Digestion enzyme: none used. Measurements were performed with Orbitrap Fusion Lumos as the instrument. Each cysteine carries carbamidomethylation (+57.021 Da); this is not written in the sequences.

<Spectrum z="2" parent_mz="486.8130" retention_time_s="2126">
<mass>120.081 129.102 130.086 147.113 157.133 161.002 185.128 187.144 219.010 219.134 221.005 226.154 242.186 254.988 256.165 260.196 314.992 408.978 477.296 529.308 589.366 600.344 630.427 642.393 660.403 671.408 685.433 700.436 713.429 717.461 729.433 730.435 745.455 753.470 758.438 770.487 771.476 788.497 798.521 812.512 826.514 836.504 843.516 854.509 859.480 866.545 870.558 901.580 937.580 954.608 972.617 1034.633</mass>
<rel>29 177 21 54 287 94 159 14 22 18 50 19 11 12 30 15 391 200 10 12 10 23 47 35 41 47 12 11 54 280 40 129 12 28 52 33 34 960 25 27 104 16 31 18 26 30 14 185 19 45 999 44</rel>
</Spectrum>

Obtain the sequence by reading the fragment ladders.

The precursor is at m/z 486.8130, its charge is 2+, and its neutral mass is 971.611 Da.

y series, read from the C-terminus, starting from water plus a proton (19.018):
y1 147.113: +128.095 = K
y2 260.196: +113.083 = L/I
y ion 630.427: +370.231 = a gap, not read here
y ion 717.461: +87.034 = S
y ion 788.497: +71.036 = A
y ion 901.580: +113.083 = L/I
Step from the final y ion to the whole peptide (MH+): 71.04 = A

Reading the b ions from the N-terminus, with a proton (1.007) as the start:
b2 185.128: +184.121 = a gap that could be A + L/I
b3 256.165: +71.037 = A
b ion 600.344: +344.179 = a gap, not read here
b ion 713.429: +113.085 = L/I
b ion 826.514: +113.085 = L/I
From the last b ion to the whole peptide (MH+, less water): 128.09 = K

From b 600.344, y 630.427 and the neutral mass: 257.15 = a gap that could be E + K, or R + T

Combined: ALAS{257.15}LLK. These steps give only the mass of each gap. L stands for leucine or isoleucine, which have the same mass.

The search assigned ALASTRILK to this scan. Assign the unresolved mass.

257.15 Da is TR, whose residues add up to 257.149.
Total: 971.613 Da calculated, 971.611 Da from the precursor.

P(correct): 99%
Assignments:
147.113,y1
260.196,y2
630.427,y5
717.461,y6
788.497,y7
901.580,y8
185.128,b2
256.165,b3
600.344,b6
713.429,b7
826.514,b8
129.102,y1-18
130.086,y1-17
242.186,y2-18
700.436,y6-17
770.487,y7-18
771.476,y7-17
157.133,a2
685.433,a7
798.521,a8
972.617,p